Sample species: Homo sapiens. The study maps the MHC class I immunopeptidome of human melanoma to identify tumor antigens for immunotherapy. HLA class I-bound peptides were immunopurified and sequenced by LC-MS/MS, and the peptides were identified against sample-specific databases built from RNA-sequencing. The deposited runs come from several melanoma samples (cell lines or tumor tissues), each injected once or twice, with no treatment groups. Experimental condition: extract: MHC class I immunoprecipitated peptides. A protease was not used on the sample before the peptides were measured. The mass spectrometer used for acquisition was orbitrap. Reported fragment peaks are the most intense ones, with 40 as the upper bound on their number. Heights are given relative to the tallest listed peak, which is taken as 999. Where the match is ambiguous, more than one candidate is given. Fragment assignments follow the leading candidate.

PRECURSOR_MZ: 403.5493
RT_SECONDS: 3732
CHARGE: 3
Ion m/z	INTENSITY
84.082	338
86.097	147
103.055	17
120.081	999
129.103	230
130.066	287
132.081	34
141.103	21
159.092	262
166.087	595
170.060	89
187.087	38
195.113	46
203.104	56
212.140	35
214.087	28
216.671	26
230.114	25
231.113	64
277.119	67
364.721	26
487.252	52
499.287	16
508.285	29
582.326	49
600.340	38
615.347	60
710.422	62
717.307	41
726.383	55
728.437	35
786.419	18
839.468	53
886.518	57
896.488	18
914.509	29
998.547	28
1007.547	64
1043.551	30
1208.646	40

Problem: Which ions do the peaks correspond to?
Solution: y1 166.087; b4 487.252; b5 615.347; b6 728.437; b6(2+) 364.721; b7 914.509; b8 1043.551; y2-18 277.119; b2-18 212.140; b6-18 710.422; b7-18 896.488; a7 886.518; int TQ 230.114; int QEKI 499.287; imm(K-17) 84.082; imm(L/I) 86.097; imm(F) 120.081; imm(W) 159.092

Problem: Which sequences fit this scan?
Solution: KTQEKIWEF, 99%

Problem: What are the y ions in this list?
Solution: y1.

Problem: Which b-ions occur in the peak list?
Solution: b4, b5, b6, b7 and b8.

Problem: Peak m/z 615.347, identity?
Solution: The ion b5 accounts for m/z 615.347: the first 5 residues (KTQEK), charge 1+.